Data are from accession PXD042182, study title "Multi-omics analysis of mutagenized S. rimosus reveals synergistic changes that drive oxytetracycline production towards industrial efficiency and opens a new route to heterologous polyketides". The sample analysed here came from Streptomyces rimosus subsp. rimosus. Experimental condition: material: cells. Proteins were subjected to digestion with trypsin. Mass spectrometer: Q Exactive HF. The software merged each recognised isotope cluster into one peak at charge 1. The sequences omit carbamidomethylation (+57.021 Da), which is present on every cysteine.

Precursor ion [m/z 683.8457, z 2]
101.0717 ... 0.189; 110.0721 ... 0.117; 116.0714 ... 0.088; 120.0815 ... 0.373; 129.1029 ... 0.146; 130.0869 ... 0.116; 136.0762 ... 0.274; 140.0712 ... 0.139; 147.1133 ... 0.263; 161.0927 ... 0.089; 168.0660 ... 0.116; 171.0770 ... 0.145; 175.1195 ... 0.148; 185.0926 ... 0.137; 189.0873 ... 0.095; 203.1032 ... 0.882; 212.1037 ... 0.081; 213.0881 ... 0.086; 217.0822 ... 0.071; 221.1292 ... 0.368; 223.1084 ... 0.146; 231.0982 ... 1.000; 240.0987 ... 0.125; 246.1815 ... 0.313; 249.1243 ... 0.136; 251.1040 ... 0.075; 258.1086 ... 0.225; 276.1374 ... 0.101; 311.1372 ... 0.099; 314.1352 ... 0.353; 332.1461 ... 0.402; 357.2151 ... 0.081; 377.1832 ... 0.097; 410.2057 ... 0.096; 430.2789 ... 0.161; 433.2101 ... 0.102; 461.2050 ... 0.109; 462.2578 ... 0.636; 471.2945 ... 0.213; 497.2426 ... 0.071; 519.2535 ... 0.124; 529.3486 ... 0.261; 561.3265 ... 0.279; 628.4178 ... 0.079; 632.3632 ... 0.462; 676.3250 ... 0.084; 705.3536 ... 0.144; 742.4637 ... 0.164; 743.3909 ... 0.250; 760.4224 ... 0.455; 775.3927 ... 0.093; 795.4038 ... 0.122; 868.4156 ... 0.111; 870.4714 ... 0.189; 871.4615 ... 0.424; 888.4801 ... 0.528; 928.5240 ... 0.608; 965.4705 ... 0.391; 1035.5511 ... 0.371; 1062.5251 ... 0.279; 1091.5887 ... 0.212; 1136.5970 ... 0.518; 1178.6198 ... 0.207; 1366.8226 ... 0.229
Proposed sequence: TETFQQAVSEVK, 0.99
Formula: C59H95N15O22; Precursor mass error: -0.6 ppm; Intensity explained: 62%; Taxon: Streptomyces rimosus; Measured neutral mass: 1365.677 Da; Order taken from the database: T1-E2, S9-E10
Ions assigned: 101.0717 (immonium Q) | 120.0815 (immonium F) | 129.1029 (y1-H2O+) | 130.0869 (y1-NH3+) | 147.1133 (y1+) | 189.0873 (int(SE-CO)) | 203.1032 (a2+) | 213.0881 (b2-H2O+) | 217.0822 (int(SE)) | 221.1292 (int(TF-CO)) | 231.0982 (b2+) | 246.1815 (y2+) | 249.1243 (int(TF)) | 276.1374 (int(FQ)) | 314.1352 (b3-H2O+) | 332.1461 (b3+) | 357.2151 (y3-H2O+) | 377.1832 (int(TFQ)) | 461.2050 (b4-H2O+) | 462.2578 (y4+) | 561.3265 (y5+) | 632.3632 (y6+) | 743.3909 (y7-NH3+) | 760.4224 (y7+) | 870.4714 (y8-H2O+) | 871.4615 (y8-NH3+) | 888.4801 (y8+) | 1035.5511 (y9+) | 1136.5970 (y10+)